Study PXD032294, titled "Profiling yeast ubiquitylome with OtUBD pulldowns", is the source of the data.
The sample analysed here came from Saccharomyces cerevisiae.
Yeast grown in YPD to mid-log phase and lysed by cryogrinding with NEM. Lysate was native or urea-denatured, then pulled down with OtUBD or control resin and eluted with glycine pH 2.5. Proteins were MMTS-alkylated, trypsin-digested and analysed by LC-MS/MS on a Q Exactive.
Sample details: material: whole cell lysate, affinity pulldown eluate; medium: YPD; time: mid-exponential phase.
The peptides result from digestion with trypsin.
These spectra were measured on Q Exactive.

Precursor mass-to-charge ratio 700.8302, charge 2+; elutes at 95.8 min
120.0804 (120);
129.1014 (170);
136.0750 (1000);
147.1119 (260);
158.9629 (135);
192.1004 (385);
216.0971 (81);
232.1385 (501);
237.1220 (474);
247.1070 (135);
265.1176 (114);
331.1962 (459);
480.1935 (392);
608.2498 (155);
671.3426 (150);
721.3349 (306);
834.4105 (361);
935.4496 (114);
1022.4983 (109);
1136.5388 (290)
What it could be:
  YTNSTLIQC(+45.99)PSK, probability 99%
Modified residues: methylthio (MMTS) blocking on C9
Elemental formula: C59H97N15O20S2
Theoretical neutral mass: 1399.6476 Da
Error: -1.2 ppm
Protein: Transaminated amino acid decarboxylase (ARO10, Q06408)
Location: 577-588
Species: Saccharomyces cerevisiae
Precursor neutral mass: 1399.646 Da
Peak annotations: 147.11 = y(1), 331.20 = y(3), 480.19 = y(4), 608.25 = y(5), 721.33 = y(6), 834.41 = y(7), 1022.50 = y(9), 1136.54 = y(10), 265.12 = b(2), 129.10 = y(1)-H2O, 247.11 = b(2)-H2O, 237.12 = a(2), 216.10 = TN internal, 136.08 = immonium Y